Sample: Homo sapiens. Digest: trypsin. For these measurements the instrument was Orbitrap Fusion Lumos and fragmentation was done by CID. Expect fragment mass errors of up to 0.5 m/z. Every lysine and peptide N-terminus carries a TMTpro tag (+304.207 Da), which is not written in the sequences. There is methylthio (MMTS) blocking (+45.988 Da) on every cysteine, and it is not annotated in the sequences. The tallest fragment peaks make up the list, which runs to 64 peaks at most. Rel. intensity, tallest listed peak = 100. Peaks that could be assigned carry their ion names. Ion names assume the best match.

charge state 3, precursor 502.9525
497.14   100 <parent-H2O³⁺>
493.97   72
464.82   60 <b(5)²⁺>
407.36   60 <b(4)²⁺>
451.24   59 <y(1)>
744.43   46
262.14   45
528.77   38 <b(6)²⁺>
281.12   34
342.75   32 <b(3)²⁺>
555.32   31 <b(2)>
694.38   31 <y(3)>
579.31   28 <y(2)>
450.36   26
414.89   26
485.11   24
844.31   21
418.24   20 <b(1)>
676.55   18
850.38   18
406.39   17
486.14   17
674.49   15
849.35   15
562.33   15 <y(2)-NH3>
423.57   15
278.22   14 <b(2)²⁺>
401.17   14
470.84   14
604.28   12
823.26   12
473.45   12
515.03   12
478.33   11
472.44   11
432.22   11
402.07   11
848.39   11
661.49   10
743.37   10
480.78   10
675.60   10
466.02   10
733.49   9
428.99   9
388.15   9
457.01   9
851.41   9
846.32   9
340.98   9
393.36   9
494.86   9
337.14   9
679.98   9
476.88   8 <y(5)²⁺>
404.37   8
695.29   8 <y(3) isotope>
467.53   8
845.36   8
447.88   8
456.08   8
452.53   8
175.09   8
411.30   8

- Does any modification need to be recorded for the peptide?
  No.

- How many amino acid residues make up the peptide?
  7 residues in total.

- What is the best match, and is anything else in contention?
  LHEEDQK (near certain)

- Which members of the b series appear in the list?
  b1, b2, b3, b4, b5 and b6.

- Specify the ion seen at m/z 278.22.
  mz=278.22; ion=b(2)²⁺; description=the first 2 residues (LH), charge 2+

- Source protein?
  Disks large homolog 5 (DLG5, Q8TDM6), residues 271 to 277.

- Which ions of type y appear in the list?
  y1, y2, y3 and y5.